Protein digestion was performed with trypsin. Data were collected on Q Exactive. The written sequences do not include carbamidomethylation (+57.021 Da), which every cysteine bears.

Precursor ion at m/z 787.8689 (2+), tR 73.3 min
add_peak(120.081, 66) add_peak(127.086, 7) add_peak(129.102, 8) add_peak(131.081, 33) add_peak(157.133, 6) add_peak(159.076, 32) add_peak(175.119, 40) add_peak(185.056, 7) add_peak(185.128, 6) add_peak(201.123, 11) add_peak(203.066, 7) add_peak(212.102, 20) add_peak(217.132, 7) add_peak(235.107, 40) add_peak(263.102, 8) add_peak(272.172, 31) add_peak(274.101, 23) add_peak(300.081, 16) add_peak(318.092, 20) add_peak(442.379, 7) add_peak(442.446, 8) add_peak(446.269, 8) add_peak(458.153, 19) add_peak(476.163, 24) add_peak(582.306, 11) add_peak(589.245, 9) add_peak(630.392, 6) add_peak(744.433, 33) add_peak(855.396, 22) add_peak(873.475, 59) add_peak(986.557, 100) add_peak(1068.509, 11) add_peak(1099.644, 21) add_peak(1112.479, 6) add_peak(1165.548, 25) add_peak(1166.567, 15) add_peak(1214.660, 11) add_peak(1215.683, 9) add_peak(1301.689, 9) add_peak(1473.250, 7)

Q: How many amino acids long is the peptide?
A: 13 residues long.

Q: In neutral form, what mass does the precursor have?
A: From (m/z − 1.00728) × 2 we get 1573.723 Da.

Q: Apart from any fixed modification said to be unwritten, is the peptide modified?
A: Modifications to report: none.

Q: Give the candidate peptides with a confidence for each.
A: DFFPNVSADIMYR
P(correct): 99%

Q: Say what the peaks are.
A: 120.081 -> imm. F, 235.107 -> a2, 175.119 -> y1, 855.396 -> y7, 582.306 -> y4, 1068.509 -> y9, 263.102 -> b2
Looks chimeric with: SADSDIIENALSLAR, 2+, precursor 787.90. Ions: 159.076 -> b2, 274.101 -> b3, 446.269 -> y4, 476.163 -> b5, 589.245 -> b6, 630.392 -> y6, 744.433 -> y7, 873.475 -> y8, 986.557 -> y9, 1099.644 -> y10